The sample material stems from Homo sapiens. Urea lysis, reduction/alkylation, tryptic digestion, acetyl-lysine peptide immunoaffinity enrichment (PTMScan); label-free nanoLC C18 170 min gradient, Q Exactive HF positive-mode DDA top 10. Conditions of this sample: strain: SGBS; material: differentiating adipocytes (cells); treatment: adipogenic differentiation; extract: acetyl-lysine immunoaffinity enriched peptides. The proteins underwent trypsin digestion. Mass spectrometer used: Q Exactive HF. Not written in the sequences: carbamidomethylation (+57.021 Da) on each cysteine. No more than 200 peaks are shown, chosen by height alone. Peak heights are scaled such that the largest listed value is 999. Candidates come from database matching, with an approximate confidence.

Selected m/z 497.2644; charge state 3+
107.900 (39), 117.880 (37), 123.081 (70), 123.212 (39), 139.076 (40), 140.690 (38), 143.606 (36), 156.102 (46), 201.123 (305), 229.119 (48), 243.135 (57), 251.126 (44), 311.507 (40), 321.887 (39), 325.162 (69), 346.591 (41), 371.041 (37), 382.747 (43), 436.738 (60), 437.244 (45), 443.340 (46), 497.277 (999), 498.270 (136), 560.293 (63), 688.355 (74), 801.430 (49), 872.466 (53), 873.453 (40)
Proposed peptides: {"DLLEFALQHFTR": "highly likely, 90%"}
Modified residues: none
Chemical formula: C69H104N18O19
Calculated monoisotopic mass: 1488.7725 Da
Precursor mass error: -0.8 ppm
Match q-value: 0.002
Protein: cAMP-dependent protein kinase type II-beta regulatory subunit (PRKAR2B, P31323)
Position in protein: 27-38
Organism: Homo sapiens
Fragment ions:
201.123	a2
688.355	y5
560.293	y4
436.738	y7 2+
243.135	int. LE
872.466	y7
801.430	y6
229.119	b2
437.244	y7 2+ isotope